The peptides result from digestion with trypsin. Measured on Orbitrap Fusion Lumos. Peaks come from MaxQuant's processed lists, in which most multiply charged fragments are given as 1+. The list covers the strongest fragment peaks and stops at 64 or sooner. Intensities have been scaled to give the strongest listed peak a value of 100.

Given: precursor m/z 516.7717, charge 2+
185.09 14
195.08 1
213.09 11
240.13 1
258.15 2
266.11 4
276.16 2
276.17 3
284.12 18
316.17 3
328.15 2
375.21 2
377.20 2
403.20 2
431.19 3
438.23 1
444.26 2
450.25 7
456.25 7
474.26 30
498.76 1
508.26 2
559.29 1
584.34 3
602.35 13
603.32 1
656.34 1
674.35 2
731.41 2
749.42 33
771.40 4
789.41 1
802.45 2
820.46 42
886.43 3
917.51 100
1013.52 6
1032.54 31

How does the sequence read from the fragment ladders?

The precursor, m/z 516.7717 with charge state 2+, has neutral mass 1031.529 Da.

y series (read from the C-terminus; start 19.018, water plus a proton):
y2 276.16: +257.14 = a gap, perhaps E + K, or R + T
y3 377.20: +101.04 = T
y4 474.26: +97.06 = P
y5 602.35: +128.09 = K
y6 749.42: +147.07 = F
y7 820.46: +71.04 = A
y8 917.51: +97.05 = P
Going from the last y ion to the whole peptide (MH+): 115.03 = D

b ladder as read from the N-terminus, with a proton (1.007) as the base:
b2 213.09: +212.08 = a gap, perhaps D + P
b3 284.12: +71.03 = A
b4 431.19: +147.07 = F
b5 559.29: +128.10 = K
b6 656.34: +97.05 = P
b8 886.43: +230.09 = a gap, perhaps E + T, or M + V
Between the last b ion and the whole peptide (MH+ - H2O): 128.10 = K

Between the cleavages of b 886.43 and y 276.16, by the precursor mass: 129.05 = E

The peptide comes out as DPAFKPTEK, calculated mass 1031.529 Da.

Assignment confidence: very high
Peak annotations:
a2 185.09
b2-18 195.08
b2 213.09
y2-18 258.15
b3-18 266.11
y2 276.16
FK internal 276.17
b3 284.12
PAF internal 316.17
PTE internal 328.15
y6(2+) 375.21
y3 377.20
a4 403.20
b4 431.19
PAFK internal 444.26
y8-18(2+) 450.25
y4-18 456.25
y4 474.26
precursor-17(2+) 508.26
b5 559.29
y5-18 584.34
y5 602.35
b6 656.34
y6-18 731.41
y6 749.42
y7-18 802.45
y7 820.46
b8 886.43
y8 917.51
precursor 1032.54